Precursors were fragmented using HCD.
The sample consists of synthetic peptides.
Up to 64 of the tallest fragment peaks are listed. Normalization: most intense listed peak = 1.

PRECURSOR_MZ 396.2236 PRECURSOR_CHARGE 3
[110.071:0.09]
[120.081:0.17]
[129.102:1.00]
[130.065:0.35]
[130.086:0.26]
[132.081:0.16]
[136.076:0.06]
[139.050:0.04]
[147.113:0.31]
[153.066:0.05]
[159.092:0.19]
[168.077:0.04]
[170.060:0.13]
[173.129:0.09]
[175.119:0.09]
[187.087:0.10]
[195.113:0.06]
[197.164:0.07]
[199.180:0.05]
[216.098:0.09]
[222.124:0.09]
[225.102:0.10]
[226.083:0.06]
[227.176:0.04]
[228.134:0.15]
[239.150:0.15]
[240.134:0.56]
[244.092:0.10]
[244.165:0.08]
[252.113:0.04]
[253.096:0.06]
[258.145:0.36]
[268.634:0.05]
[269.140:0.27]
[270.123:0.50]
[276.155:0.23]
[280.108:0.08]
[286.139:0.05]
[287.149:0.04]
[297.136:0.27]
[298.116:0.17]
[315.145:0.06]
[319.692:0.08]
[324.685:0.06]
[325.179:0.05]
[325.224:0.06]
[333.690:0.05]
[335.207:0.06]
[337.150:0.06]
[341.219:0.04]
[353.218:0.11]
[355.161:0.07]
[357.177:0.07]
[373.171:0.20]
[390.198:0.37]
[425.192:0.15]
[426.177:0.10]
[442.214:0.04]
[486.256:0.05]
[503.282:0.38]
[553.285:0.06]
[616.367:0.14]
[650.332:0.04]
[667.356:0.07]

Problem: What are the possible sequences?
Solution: QWQKILNEK (almost certain)

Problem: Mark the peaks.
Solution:
ion	m/z
y1-H2O	129.102
y1-NH3	130.086
y1	147.113
imm(W)	159.092
y3-NH3 2+	187.087
y2-H2O	258.145
y2	276.155
a2	287.149
b2-H2O	297.136
b2-NH3	298.116
b2	315.145
b5-H2O 2+	333.690
int(ILN)	341.219
int(LNE)	357.177
y3-NH3	373.171
y3	390.198
b3-H2O	425.192
b3-NH3	426.177
y4-NH3	486.256
y4	503.282
b4-H2O	553.285
y5	616.367
b5-NH3	667.356

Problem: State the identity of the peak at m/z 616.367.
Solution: That peak, m/z 616.367, is y5: the last 5 residues (ILNEK), charge 1+.

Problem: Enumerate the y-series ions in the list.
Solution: y1, y2, y3, y4 and y5.

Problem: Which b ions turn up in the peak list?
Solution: b2.